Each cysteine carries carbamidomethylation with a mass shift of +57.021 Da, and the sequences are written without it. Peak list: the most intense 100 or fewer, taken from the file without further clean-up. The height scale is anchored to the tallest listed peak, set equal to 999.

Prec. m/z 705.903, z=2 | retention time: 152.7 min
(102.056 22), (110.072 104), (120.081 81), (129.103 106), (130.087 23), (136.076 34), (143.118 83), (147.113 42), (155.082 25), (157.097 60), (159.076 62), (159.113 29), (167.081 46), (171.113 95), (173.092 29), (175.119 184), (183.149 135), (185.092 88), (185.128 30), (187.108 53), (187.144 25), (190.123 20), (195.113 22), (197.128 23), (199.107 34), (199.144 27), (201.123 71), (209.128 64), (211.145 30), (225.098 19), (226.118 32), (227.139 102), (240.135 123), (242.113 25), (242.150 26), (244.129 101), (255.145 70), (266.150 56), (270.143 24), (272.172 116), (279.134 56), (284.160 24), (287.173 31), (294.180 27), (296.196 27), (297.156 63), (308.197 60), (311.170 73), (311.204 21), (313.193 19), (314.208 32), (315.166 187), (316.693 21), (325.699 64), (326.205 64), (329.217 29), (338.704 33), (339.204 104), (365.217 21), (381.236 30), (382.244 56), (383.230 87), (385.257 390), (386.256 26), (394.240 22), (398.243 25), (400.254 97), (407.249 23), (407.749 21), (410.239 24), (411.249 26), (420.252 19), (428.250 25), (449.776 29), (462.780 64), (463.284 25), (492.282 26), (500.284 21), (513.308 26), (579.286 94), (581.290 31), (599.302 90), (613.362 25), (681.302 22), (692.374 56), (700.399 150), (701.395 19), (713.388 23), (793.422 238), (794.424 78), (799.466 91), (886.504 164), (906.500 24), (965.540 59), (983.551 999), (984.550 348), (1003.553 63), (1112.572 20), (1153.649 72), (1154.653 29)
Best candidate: ASVGLPSVSLDLPR
Certainty: 0.99
Alternative assignments: none close
Mods: none
Peak assignments: y1 = 175.119 | y2 = 272.172 | y3 = 385.257 | y4 = 500.284 | y5 = 613.362 | y6 = 700.399 | y7 = 799.466 | y8 = 886.504 | y9 = 983.551 | y9²⁺ = 492.282 | y11 = 1153.649 | b2 = 159.076 | b4 = 315.166 | b5 = 428.250 | y2-NH3 = 255.145 | y9-H2O = 965.540 | b3-H2O = 240.135 | b4-H2O = 297.156 | b5-H2O = 410.239 | a4 = 287.173 | a5 = 400.254 | int(VG-CO) = 129.103 | int(GL-CO) = 143.118 | int(VG) = 157.097 | int(SV-CO) = 159.113 | int(PS-H2O) = 167.081 | int(GL) = 171.113 | int(LP-CO) = 183.149 | int(PS) = 185.092 | int(SV) = 187.108 | int(SL) = 201.123 | int(LP) = 211.145 | int(SVG-H2O) = 226.118 | int(SVG) = 244.129 | int(PSV-H2O) = 266.150 | int(PSV) = 284.160 | int(PSVSLD) = 599.302 | y9 M+1 = 984.550 | y11 M+1 = 1154.653

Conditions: Sample species: Homo sapiens. Which fragmentation method? HCD.